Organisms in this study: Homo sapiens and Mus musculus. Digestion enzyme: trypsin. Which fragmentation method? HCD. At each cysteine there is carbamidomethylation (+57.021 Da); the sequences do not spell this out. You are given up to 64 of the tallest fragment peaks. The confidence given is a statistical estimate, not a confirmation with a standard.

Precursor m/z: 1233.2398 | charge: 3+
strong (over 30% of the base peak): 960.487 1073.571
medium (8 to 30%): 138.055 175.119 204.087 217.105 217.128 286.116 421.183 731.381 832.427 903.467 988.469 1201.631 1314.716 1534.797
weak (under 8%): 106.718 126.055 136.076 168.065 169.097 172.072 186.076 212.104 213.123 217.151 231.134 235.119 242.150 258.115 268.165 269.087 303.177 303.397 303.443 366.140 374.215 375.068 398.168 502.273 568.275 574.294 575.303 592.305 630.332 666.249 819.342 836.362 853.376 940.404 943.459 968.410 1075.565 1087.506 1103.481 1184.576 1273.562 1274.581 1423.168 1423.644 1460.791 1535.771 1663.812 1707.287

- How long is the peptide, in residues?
  33 residues.

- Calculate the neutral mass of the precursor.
  3696.698 Da, obtained as 3 × (m/z − 1.00728).

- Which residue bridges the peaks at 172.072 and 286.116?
  A residue mass of 114.043, that of asparagine (N), matches the observed gap of 114.044.

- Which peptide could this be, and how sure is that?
  1) NGNPNGEGLPHWPEYDEQEGYLQIGATTQQAQR | 99%

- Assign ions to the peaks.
  y1+: 175.119
y2+: 303.177
y3+: 374.215
y4+: 502.273
y5+: 630.332
y6+: 731.381
y7+: 832.427
y8+: 903.467
y9+: 960.487
y10+: 1073.571
y11+: 1201.631
y12+: 1314.716
y14+: 1534.797
y24++: 1423.168
b2+: 172.072
b3+: 286.116
b9+: 853.376
b12+: 1273.562
y9-NH3+: 943.459
b3-NH3+: 269.087
b4-NH3+: 366.140
b7-NH3+: 666.249
b9-NH3+: 836.362
int NP: 212.104
int PH: 235.119
int LQ: 242.150
int GLP: 268.165
int PNGE: 398.168
int PNGEGL: 568.275
Y immonium: 136.076